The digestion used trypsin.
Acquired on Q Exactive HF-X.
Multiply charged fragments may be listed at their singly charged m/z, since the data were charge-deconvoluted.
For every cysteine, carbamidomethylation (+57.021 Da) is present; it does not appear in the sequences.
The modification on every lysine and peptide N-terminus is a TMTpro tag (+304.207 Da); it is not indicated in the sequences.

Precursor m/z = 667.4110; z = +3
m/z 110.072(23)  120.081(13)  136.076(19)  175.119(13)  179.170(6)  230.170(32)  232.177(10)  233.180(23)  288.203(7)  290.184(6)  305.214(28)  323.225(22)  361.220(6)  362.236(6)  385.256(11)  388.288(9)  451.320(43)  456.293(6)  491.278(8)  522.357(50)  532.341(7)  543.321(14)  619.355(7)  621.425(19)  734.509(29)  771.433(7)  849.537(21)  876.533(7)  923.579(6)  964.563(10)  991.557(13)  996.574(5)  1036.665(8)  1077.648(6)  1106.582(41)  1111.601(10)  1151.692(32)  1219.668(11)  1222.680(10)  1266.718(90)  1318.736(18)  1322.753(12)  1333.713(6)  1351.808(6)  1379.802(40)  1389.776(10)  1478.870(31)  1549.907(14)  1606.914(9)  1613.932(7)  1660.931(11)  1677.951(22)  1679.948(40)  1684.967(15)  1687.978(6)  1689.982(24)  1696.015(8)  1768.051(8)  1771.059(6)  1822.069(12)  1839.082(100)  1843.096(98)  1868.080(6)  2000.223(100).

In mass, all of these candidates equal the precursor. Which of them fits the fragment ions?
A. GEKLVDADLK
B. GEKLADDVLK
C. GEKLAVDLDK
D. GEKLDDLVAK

Which one? D, GEKLDDLVAK.

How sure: very strong
Peak identities: 451.320 (y1); 522.357 (y2); 621.425 (y3); 734.509 (y4); 849.537 (y5); 964.563 (y6); 1077.648 (y7); 362.236 (b1); 491.278 (b2); 923.579 (b3); 1036.665 (b4); 1151.692 (b5); 1266.718 (b6); 1379.802 (b7); 1478.870 (b8); 1549.907 (b9); 1351.808 (a7); 2000.223 (precursor); 305.214 (tag ion)